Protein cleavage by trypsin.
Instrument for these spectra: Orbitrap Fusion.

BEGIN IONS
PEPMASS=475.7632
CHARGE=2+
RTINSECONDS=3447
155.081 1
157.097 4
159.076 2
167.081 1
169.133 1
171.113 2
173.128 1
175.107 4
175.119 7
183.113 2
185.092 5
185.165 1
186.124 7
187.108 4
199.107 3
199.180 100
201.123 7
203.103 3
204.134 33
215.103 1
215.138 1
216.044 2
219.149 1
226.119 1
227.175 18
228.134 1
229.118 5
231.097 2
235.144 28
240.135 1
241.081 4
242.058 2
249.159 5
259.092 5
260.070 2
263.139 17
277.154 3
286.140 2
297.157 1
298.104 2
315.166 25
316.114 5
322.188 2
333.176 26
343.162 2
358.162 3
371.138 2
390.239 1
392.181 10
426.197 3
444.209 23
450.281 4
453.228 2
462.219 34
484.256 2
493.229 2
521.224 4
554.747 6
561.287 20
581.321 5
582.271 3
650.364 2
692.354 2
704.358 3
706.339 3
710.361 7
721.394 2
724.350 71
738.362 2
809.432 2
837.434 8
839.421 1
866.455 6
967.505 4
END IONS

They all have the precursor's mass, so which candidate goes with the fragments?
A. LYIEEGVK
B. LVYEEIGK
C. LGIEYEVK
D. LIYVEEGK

D, LIYVEEGK.

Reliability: firm, 99%
Identified fragments:
204.13	y(2)
333.18	y(3)
462.22	y(4)
561.29	y(5)
724.35	y(6)
837.43	y(7)
227.18	b(2)
390.24	b(3)
186.12	y(2)-H2O
187.11	y(2)-NH3
315.17	y(3)-H2O
444.21	y(4)-H2O
706.34	y(6)-H2O
199.18	a(2)
201.12	int(VE-CO)
229.12	int(VE)
231.10	int(EE-CO)
235.14	int(YV-CO)
241.08	int(EE-H2O)
249.16	int(IY-CO)
259.09	int(EE)
263.14	int(YV)
277.15	int(IY)
298.10	int(EEG-H2O)
316.11	int(EEG)
358.16	int(VEE)
392.18	int(YVE)
521.22	int(YVEE)